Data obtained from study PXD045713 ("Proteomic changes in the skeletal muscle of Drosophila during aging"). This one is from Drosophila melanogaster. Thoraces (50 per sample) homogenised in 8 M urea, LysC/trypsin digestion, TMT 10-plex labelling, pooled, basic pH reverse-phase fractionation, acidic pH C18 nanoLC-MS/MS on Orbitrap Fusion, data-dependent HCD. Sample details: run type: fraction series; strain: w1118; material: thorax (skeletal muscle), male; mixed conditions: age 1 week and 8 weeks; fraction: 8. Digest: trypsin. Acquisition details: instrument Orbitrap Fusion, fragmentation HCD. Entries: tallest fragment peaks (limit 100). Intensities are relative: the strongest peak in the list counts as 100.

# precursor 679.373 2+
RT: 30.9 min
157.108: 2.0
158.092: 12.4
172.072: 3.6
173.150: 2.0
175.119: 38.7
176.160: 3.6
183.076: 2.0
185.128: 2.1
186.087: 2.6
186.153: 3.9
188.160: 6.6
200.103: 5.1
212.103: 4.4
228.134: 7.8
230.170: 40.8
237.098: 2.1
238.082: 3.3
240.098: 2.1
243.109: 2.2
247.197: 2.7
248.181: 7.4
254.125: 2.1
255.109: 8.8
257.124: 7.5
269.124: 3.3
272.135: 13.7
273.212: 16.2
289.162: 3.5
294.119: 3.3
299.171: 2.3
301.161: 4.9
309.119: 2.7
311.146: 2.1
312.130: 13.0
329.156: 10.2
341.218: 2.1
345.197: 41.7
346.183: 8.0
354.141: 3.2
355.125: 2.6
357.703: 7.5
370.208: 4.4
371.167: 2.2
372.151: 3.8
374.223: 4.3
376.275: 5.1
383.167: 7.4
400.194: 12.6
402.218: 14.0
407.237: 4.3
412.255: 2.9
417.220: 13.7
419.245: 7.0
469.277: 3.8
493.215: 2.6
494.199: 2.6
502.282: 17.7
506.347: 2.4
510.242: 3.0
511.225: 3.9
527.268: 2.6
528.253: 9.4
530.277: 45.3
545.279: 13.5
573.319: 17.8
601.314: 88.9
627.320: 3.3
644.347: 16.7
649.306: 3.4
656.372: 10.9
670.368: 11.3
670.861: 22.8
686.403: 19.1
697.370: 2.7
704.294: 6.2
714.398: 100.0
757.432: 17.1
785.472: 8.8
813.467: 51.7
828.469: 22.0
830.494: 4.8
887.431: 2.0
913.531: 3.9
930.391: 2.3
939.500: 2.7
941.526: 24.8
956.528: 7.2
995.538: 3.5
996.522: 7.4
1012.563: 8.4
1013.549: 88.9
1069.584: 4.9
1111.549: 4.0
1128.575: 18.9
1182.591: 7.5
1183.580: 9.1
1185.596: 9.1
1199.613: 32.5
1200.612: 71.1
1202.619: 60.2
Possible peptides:
  (+229.16)-DGQALVQAGNR - 0.99
Mods: a TMT 6/10/11-plex tag on the N-terminus
Chemical formula: C53[13C]4H97N18[15N]O19
Intensity explained: 69%
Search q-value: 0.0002
Species: Drosophila melanogaster
Order not fixed by the main ion series: none
Explained peaks:
175.119,y1
289.162,y2
346.183,y3
417.220,y4
545.279,y5
644.347,y6
757.432,y7
828.469,y8
956.528,y9
1013.549,y10
345.197,b1
402.218,b2
530.277,b3
601.314,b4
714.398,b5
813.467,b6
941.526,b7
1012.563,b8
1069.584,b9
157.108,y1-H2O
158.092,y1-NH3
272.135,y2-NH3
329.156,y3-NH3
400.194,y4-NH3
528.253,y5-NH3
627.320,y6-NH3
939.500,y9-NH3
996.522,y10-NH3
697.370,b5-NH3
995.538,b8-NH3
374.223,a2
502.282,a3
573.319,a4
686.403,a5
785.472,a6
913.531,a7
670.368,prec-H2O^2+
670.861,prec-NH3^2+
172.072,int. GN
185.128,int. AL
186.087,int. GQ
200.103,int. QA
228.134,int. VQ
243.109,int. AGN
257.124,int. GQA
299.171,int. VQA
341.218,int. LVQ
370.208,int. GQAL
371.167,int. QAGN
412.255,int. QALV
230.170,cleaved tag